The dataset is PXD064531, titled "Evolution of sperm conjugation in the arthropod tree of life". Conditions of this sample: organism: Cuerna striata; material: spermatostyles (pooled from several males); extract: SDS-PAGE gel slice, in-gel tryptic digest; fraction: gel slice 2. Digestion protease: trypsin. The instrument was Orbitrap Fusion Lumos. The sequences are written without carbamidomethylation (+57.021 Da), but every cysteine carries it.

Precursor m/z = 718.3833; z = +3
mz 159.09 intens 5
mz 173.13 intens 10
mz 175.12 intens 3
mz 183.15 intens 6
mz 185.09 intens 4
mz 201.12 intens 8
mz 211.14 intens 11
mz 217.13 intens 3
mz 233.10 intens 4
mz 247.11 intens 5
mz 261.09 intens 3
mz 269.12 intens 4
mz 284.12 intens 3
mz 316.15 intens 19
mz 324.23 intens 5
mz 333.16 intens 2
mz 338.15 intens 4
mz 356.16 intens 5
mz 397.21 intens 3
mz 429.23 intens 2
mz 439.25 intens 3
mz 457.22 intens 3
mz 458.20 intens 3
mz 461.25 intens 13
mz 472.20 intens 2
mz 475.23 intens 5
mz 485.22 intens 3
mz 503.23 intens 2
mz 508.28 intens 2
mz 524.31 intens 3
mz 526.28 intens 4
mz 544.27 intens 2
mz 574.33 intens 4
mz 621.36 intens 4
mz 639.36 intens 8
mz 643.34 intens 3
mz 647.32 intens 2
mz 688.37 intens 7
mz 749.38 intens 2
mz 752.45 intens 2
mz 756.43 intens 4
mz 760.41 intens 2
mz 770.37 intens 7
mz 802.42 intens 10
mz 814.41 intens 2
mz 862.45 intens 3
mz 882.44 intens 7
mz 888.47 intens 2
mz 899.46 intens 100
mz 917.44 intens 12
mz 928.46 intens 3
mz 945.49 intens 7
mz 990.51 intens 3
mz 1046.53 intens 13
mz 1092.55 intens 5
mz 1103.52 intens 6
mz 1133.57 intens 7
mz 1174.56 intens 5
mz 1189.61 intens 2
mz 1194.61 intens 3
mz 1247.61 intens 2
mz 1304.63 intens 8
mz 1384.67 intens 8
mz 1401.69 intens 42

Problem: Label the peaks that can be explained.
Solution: 175.12: y1; 461.25: y4; 574.33: y5; 688.37: y6; 802.42: y7; 899.46: y8; 1046.53: y9; 1133.57: y10; 1247.61: y11; 1304.63: y12; 1401.69: y13; 201.12: b2; 316.15: b3; 429.23: b4; 526.28: b5; 752.45: b7; 882.44: y8-17; 1384.67: y13-17; 749.38: y14-17^2; 508.28: b5-18; 621.36: b6-18; 173.13: a2; 183.15: internal LP-28; 211.14: internal LP; 269.12: internal PGN; 324.23: internal LPL; 356.16: internal PGNS; 503.23: internal PGNSF

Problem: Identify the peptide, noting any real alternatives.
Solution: SIDLPLLPGNSFPNNIGQTR
Chance of being right: 99%
Could also be: -
Another precursor seems to contribute: EMAWFMDTYIK (2+, m/z 717.83): 261.09: b2; 524.31: y4; 770.37: y6; 917.44: y7; 1103.52: y8; 1174.56: y9